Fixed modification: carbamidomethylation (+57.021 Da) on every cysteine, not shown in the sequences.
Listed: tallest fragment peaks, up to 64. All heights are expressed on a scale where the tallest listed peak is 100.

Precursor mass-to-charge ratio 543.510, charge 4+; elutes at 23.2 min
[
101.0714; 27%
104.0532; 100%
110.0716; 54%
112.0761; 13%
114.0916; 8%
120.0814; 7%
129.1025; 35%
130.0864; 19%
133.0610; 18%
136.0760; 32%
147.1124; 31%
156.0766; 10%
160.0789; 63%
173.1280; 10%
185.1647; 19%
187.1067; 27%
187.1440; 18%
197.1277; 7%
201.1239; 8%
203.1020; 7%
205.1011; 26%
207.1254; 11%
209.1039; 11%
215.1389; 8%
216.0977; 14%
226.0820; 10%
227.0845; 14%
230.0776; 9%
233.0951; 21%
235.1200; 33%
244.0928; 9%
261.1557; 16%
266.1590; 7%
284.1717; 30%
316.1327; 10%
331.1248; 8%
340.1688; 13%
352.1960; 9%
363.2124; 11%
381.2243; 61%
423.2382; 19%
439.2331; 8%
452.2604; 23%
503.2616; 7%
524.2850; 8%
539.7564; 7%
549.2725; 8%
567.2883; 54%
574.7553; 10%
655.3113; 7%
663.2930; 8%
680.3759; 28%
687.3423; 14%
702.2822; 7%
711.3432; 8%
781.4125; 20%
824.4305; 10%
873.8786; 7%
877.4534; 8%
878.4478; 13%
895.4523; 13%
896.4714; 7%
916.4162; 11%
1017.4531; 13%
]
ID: MTTIHAYTNDQNTLDAPHK
Estimated confidence: 0.99
Share of listed intensity explained: 66%
Cleavages seen: 9 of 18
Specificity: one end was not made by the enzyme
Fragment annotation: {"101.0714": "imm(Q)", "104.0532": "imm(M)", "110.0716": "imm(H)", "129.1025": "y1-H2O", "130.0864": "y1-NH3", "136.0760": "imm(Y)", "147.1124": "y1", "187.1440": "internal TI-CO", "197.1277": "internal TI-H2O", "203.1020": "internal TT", "205.1011": "a2", "207.1254": "internal PH-CO", "209.1039": "internal HA", "215.1389": "internal TI", "216.0977": "internal TN", "230.0776": "internal ND", "233.0951": "b2", "235.1200": "internal PH", "244.0928": "internal DQ", "266.1590": "y2-H2O", "284.1717": "y2", "316.1327": "b3-H2O", "331.1248": "internal TND", "352.1960": "internal TIH", "363.2124": "y3-H2O", "381.2243": "y3", "439.2331": "y8-H2O++", "452.2604": "y4", "503.2616": "y9-H2O++", "549.2725": "y5-H2O", "567.2883": "y5", "574.7553": "b10++", "680.3759": "y6", "781.4125": "y7", "877.4534": "y8-H2O"}

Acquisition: Digestion protease: trypsin. Run on Q Exactive HF, fragmented with HCD.